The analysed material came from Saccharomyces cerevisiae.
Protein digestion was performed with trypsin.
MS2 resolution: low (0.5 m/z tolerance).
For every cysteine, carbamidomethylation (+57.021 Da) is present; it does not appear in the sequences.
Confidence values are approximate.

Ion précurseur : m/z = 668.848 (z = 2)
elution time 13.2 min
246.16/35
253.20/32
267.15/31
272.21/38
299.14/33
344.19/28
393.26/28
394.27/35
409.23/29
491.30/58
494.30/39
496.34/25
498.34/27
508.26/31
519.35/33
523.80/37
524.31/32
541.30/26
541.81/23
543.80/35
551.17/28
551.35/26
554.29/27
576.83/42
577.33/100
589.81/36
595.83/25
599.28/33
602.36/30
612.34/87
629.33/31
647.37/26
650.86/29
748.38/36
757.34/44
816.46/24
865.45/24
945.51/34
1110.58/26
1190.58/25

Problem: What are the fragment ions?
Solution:
y4: 494.30
y5 +G: 551.17
y9++: 541.30
y10++ +A: 576.83
y11++ +A: 612.34
b4: 393.26
b11: 1190.58
b11++: 595.83

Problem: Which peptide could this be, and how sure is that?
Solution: IAAHEYTGSFLK (99%)